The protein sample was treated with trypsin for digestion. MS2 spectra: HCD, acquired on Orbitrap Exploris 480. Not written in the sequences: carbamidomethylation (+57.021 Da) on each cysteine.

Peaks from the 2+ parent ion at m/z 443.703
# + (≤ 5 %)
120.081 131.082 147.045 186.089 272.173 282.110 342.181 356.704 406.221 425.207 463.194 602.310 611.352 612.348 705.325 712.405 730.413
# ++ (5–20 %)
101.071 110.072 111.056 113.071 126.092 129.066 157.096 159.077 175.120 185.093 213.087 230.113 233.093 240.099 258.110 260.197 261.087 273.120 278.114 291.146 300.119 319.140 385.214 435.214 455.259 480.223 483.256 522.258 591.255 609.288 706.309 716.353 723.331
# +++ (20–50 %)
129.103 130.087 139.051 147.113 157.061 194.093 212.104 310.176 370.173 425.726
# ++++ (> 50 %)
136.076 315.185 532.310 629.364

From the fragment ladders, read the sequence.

A precursor at m/z 443.703 with charge 2+ means a neutral mass of 885.391 Da.

The y ions, taken from the C-terminus, build up from water plus a proton (19.018):
y1 147.113: +128.095 = K
y2 310.176: +163.063 = Y
y3 425.207: +115.031 = D
y4 522.258: +97.051 = P
y5 609.288: +87.030 = S
y6 723.331: +114.043 = N
Spacing between the final y ion and MH+: 163.07 = Y

The match is YNSPDYK (calculated mass 885.387 Da).

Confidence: 99%
Peak labels: 129.103 -> y1-H2O | 130.087 -> y1-NH3 | 136.076 -> Imm-Y | 147.113 -> y1 | 261.087 -> b2-NH3 | 278.114 -> b2 | 282.110 -> int(SPD-H2O) | 300.119 -> int(SPD) | 310.176 -> y2 | 425.207 -> y3 | 522.258 -> y4 | 609.288 -> y5 | 705.325 -> y6-H2O | 706.309 -> y6-NH3 | 723.331 -> y6